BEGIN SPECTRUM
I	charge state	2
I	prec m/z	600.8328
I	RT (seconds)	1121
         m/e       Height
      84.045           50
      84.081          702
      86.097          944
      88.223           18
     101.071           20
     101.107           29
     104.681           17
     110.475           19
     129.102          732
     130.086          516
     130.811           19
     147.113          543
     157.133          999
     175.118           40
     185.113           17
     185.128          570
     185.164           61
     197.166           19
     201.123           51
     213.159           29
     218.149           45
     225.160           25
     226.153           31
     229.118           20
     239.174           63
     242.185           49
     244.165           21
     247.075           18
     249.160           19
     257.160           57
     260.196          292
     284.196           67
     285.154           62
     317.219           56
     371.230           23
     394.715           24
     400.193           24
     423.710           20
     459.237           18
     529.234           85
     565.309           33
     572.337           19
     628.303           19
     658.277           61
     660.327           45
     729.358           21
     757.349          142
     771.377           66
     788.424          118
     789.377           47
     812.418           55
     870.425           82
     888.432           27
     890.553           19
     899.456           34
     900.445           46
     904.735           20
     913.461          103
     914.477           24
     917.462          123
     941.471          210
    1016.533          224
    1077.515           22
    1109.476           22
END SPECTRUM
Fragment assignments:
m/z 147.113: y1 +K
m/z 260.196: y2 +L
m/z 788.424: y6
m/z 394.715: y6^2+
m/z 917.462: y7 +E
m/z 459.237: y7^2+
m/z 1016.533: y8 +V
m/z 565.309: y9^2+ +L
m/z 185.128: b2 +AL
m/z 284.196: b3 +V
m/z 812.418: b7
m/z 941.471: b8 +E
m/z 129.102: y1-18
m/z 130.086: y1-17
m/z 242.185: y2-18
m/z 371.230: y3-18
m/z 899.456: y7-18
m/z 900.445: y7-17
m/z 157.133: a2
m/z 185.164: int(LV-28)
m/z 201.123: int(VE-28)
m/z 213.159: int(LV)
m/z 229.118: int(VE)
m/z 400.193: int(ENR)
m/z 529.234: int(ENRE)
m/z 84.045: immonium E-18
m/z 84.081: immonium K-17
m/z 86.097: immonium L/I
m/z 101.107: immonium K
Proposed peptides:
  ALVENREELK | very high, 99%
Molecular formula: C51H89N15O18
Monoisotopic mass: 1199.6510 Da
Intensity explained: 83%
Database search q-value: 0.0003
Precursor neutral mass: 1199.651 Da
Order not fixed by the main ion series: N5-E7

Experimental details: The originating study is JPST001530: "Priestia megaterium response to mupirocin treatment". The sample originates from Priestia megaterium NBRC 15308 = ATCC 14581. Experimental condition: strain: NBRC 15308 (ATCC 14581). The peptides come from proteins digested with trypsin. The instrument used was Q Exactive.